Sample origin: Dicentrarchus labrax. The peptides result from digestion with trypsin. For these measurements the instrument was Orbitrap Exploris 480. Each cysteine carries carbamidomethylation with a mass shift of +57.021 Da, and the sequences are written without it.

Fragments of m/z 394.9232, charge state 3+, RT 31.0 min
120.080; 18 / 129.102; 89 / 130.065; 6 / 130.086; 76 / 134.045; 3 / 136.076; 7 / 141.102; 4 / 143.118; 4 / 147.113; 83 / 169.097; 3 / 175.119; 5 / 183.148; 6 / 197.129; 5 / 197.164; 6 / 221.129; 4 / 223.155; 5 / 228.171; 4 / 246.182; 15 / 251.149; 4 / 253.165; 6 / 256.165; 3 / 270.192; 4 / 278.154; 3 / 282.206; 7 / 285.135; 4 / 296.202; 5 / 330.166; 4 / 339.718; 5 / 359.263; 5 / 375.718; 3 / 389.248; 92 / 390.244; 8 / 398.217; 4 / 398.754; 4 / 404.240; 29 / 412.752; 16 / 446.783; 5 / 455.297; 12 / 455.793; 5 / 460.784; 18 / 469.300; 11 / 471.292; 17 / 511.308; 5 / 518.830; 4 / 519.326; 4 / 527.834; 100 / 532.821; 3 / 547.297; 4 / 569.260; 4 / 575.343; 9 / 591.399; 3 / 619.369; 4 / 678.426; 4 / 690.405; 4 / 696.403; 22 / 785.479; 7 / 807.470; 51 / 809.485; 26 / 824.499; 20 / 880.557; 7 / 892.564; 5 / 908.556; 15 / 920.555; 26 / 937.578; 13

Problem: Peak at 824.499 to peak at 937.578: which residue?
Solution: A gap of 113.079 fits leucine or isoleucine (L/I), residue mass 113.084.

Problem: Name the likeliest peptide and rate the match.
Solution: KLRPLSELVK
Assignment confidence: 0.99
Next best: none in contention

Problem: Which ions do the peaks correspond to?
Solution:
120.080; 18 ? / 129.102; 89 y1-H2O / 130.065; 6 ? / 130.086; 76 y1-NH3 / 134.045; 3 ? / 136.076; 7 ? / 141.102; 4 ? / 143.118; 4 ? / 147.113; 83 y1 / 169.097; 3 ? / 175.119; 5 ? / 183.148; 6 ? / 197.129; 5 ? / 197.164; 6 ? / 221.129; 4 ? / 223.155; 5 ? / 228.171; 4 y2-H2O / 246.182; 15 y2 / 251.149; 4 ? / 253.165; 6 ? / 256.165; 3 ? / 270.192; 4 int. LR / 278.154; 3 ? / 282.206; 7 ? / 285.135; 4 ? / 296.202; 5 b5-NH3^2 / 330.166; 4 int. LSE / 339.718; 5 b6-NH3^2 / 359.263; 5 y3 / 375.718; 3 ? / 389.248; 92 prec-NH3^3 / 390.244; 8 ? / 398.217; 4 ? / 398.754; 4 ? / 404.240; 29 b7-NH3^2 / 412.752; 16 b7^2 / 446.783; 5 ? / 455.297; 12 ? / 455.793; 5 ? / 460.784; 18 b8-NH3^2 / 469.300; 11 b8^2 / 471.292; 17 y8^2 / 511.308; 5 ? / 518.830; 4 b9^2 / 519.326; 4 y9-NH3^2 / 527.834; 100 y9^2 / 532.821; 3 ? / 547.297; 4 ? / 569.260; 4 ? / 575.343; 9 y5 / 591.399; 3 b5-NH3 / 619.369; 4 ? / 678.426; 4 b6-NH3 / 690.405; 4 ? / 696.403; 22 ? / 785.479; 7 y7 / 807.470; 51 b7-NH3 / 809.485; 26 ? / 824.499; 20 b7 / 880.557; 7 ? / 892.564; 5 ? / 908.556; 15 ? / 920.555; 26 b8-NH3 / 937.578; 13 b8

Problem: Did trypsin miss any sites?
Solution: The number of missed sites is 1: after K1.

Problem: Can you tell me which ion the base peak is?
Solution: It is y9^2 at m/z 527.834: the last 9 residues (LRPLSELVK), charge 2+.